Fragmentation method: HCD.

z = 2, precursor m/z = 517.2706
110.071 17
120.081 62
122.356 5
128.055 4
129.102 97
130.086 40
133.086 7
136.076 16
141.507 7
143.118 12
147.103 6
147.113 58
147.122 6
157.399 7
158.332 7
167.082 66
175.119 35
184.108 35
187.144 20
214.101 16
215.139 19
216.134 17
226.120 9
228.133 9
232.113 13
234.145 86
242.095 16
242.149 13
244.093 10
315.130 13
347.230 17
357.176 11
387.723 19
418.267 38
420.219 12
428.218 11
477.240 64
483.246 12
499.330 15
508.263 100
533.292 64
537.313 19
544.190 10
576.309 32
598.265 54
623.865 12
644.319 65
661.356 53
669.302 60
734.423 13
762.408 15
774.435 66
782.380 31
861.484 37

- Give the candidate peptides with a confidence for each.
  QMLQDAISK (confidence 99%)

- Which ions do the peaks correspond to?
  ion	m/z
p-H2O++	508.263
y1-H2O	129.102
y2	234.145
y7	774.435
y6-NH3	644.319
y5	533.292
b6-H2O	669.302
y1	147.113
b5-H2O	598.265
y6	661.356
y1-NH3	130.086
y4	418.267
b7-H2O	782.380
y7++	387.723
y3	347.230
y2-H2O	216.134
b2-H2O	242.095
a2	232.113
LQ internal	242.149
QDA internal	315.130
b4-H2O	483.246
LQD internal	357.176
LQDA internal	428.218
QD internal	244.093

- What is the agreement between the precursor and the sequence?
  Calculation gives m/z 517.2710, hence an error of -0.7 ppm.

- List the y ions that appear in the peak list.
  y1, y2, y3, y4, y5, y6 and y7.

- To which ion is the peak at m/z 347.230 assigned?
  m/z 347.230 = y3; the last 3 residues (ISK), charge 1+.

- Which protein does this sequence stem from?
  Hsp90 co-chaperone Cdc37 (CDC37, Q16543), residues 315 to 323.